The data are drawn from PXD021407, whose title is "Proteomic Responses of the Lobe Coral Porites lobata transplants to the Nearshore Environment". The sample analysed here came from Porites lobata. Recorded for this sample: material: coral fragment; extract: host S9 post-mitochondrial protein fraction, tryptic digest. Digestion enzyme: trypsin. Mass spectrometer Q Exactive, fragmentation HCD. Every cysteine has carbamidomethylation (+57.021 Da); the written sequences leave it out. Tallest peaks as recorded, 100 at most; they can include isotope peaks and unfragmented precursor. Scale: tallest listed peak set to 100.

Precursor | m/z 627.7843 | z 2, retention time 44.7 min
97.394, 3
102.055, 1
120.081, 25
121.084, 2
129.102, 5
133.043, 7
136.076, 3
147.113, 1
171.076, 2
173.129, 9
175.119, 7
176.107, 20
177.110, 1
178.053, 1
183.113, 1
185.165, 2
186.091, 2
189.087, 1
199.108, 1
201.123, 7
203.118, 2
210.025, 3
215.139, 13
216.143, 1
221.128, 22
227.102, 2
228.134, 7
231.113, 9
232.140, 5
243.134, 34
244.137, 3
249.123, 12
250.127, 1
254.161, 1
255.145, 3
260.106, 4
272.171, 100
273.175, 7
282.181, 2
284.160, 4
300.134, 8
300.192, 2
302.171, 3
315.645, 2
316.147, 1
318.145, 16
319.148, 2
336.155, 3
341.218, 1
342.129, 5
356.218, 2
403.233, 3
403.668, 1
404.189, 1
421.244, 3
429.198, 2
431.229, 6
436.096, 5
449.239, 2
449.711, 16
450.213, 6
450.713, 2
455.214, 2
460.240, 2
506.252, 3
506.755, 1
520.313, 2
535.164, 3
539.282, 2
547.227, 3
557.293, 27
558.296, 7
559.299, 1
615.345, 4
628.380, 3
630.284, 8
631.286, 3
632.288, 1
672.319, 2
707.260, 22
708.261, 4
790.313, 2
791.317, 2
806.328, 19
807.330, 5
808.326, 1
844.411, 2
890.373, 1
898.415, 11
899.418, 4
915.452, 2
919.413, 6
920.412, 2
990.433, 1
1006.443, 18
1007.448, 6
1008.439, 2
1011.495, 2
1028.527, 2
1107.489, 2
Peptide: FTSLVCCDPR (prob. 0.99)
Theoretical neutral mass: 1253.5533 Da
Precursor mass error: +0.6 ppm
Protein match: BRICHOS domain-containing protein (PLOB_00011613, A0ABN8QWW6)
Position in protein: 250-259
Fragment ions: imm. F at 120.081 | imm. F M+1 at 121.084 | imm. C(cam) at 133.043 | int TS-H2O at 171.076 | int SL-CO at 173.129 | y1 at 175.119 | int SL-H2O at 183.113 | int TS at 189.087 | int SL at 201.123 | a2 at 221.128 | b2-H2O at 231.113 | b2 at 249.123 | b2 M+1 at 250.127 | y2-H2O at 254.161 | y2-NH3 at 255.145 | int VC at 260.106 | y2 at 272.171 | y2 M+1 at 273.175 | int SLV-H2O at 282.181 | int TSL-H2O at 284.160 | int SLV at 300.192 | int TSL at 302.171 | b3-H2O at 318.145 | b3-H2O M+1 at 319.148 | b3 at 336.155 | y6²⁺ at 403.668 | a4 at 421.244 | b4-H2O at 431.229 | int CCD at 436.096 | b4 at 449.239 | int VCCD at 535.164 | y4 at 547.227 | y5 at 707.260 | y5 M+1 at 708.261 | y6 at 806.328 | y6 M+1 at 807.330 | y6 M+2 at 808.326 | y7 at 919.413 | y7 M+1 at 920.412 | y8 at 1006.443 | y8 M+1 at 1007.448 | y9 at 1107.489
Apparently also in the isolation window: GVSGSCNIDVVCPEGDGR/3 at m/z 626.61, with y2 at 232.140 | y4 at 404.189 | y6 at 630.284 | y7 at 790.313 | b9 at 890.373